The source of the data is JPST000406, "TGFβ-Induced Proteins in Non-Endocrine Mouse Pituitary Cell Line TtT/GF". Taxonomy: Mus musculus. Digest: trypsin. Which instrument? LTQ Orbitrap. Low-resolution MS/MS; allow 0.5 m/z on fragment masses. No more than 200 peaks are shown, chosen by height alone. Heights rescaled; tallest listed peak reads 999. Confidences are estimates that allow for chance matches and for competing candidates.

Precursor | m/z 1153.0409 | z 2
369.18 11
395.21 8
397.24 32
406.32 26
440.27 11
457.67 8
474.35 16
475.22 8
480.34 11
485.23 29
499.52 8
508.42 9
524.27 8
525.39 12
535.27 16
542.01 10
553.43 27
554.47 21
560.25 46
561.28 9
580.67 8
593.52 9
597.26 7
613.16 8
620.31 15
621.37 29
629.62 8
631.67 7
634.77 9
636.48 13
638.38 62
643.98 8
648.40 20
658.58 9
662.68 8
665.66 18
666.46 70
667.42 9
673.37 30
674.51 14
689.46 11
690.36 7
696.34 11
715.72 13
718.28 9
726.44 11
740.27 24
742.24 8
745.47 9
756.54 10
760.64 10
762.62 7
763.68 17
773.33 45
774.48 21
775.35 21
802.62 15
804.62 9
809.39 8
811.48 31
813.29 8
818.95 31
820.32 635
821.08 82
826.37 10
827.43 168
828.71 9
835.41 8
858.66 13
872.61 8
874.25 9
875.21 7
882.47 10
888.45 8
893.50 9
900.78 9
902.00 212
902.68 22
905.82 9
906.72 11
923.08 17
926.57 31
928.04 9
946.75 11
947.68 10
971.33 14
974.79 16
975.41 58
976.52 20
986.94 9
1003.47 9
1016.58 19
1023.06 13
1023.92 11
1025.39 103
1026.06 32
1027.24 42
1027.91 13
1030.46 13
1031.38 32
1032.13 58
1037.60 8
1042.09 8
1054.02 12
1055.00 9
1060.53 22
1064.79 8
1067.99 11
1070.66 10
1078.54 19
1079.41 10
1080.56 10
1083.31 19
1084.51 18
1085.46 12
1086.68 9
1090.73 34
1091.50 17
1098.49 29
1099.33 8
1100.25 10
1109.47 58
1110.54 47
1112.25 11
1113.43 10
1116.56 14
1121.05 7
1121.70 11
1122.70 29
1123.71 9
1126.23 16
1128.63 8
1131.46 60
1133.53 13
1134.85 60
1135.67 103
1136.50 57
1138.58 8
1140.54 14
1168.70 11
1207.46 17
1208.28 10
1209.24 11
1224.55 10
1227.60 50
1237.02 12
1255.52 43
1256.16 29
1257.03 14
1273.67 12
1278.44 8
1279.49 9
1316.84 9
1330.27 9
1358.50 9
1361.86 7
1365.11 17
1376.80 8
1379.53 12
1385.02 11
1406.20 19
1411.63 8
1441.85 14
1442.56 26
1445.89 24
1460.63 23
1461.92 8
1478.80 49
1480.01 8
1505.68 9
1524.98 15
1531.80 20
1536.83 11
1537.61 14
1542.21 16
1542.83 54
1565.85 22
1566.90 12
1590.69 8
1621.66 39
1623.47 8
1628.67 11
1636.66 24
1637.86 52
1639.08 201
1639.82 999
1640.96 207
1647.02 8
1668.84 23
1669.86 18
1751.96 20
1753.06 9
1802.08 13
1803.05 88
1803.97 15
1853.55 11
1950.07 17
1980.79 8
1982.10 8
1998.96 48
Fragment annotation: 1639.82 [y16]; 820.32 [y16^2]; 902.00 [y17^2]; 1640.96 [y16+i]; 827.43 [y8]; 1803.05 [y17]; 666.46 [b5]; 638.38 [a5]; 1032.13 [y19^2]; 975.41 [y18^2]; 1542.83 [y15]; 1227.60 [y12]; 1478.80 [b13]; 1998.96 [b18]; 811.48 [y16-H2O^2]; 926.57 [y9]; 1098.49 [y11]; 485.23 [b4-H2O]; 740.27 [y7]; 1060.53 [b9-H2O]; 1565.85 [b14]; 648.40 [b5-H2O]; 1803.97 [y17+i]; 1566.90 [b14+i]; 667.42 [b5+i]; 1099.33 [y11+i]
Call: ELLFYPPSMEATVSGESC[Carbamidomethyl]PGK[Label:13C(6)] (99%)
Modifications: carbamidomethylation on C18 and a heavy SILAC label on K21
Formula: C95[13C]6H155N23O34S2
Bond coverage: 11 of 20
Source protein: BOS complex subunit NOMO1 (Nomo1, Q6GQT9)
Observed mass: 2304.067 Da
Order not fixed by the main ion series: E1-L2, P7-M9, A11-T12, G15-C18, P19-K21